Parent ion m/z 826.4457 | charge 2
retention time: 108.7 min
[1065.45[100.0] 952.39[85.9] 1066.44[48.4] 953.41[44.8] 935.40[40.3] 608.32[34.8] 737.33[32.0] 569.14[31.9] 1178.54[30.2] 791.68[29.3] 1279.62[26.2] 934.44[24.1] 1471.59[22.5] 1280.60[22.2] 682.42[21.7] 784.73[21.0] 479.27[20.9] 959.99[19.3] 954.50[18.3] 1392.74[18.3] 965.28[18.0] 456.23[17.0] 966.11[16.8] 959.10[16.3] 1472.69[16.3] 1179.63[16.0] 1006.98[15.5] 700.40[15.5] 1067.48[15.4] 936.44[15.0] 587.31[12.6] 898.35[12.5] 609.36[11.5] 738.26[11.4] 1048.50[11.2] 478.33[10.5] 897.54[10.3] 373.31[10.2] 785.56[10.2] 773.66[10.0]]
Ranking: {"C[Carbamidomethyl]VLTLLQSEEQAVR[Label:13C(6)]": "secure, 99%"}
Monoisotopic mass: 1650.8706 Da | Error: +3.8 ppm | Cleavages seen: 9 of 13 | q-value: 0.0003 | Protein: tRNA (32-2'-O)-methyltransferase regulator THADA (THADA, Q6YHU6) | Protein's organism: Homo sapiens | Observed mass: 1650.877 Da | Residues the ladder does not order: C1-V2, Q7-S8, Q11-V13
Peak identities: y9 1065.45, y8 952.39, y9 iso1 1066.44, y8 iso1 953.41, y8-NH3 935.40, y5 608.32, y6 737.33, b5-H2O 569.14, y10 1178.54, y11 1279.62, y8-H2O 934.44, b13 1471.59, y11 iso1 1280.60, b6-H2O 682.42, y4 479.27, y12 1392.74, b4-H2O 456.23, b13 iso1 1472.69, y10 iso1 1179.63, b6 700.40, y8-NH3 iso1 936.44, b5 587.31, b8-NH3 898.35, y5 iso1 609.36, y6 iso1 738.26, y9-NH3 1048.50, b3 373.31

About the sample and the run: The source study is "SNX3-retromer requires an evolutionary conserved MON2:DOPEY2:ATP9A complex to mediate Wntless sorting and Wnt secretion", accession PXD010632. The sample derives from Homo sapiens. Sample conditions: strain: RPE-1; material: cell lysate; extract: GFP nanotrap immunoprecipitation; silac channels: GFP (light), GFP-SNX3 (medium), GFP-SNX12 (heavy). Protease used: trypsin. Instrument: LTQ Orbitrap Velos; fragmentation: CID. Expect fragment mass errors of up to 0.5 m/z.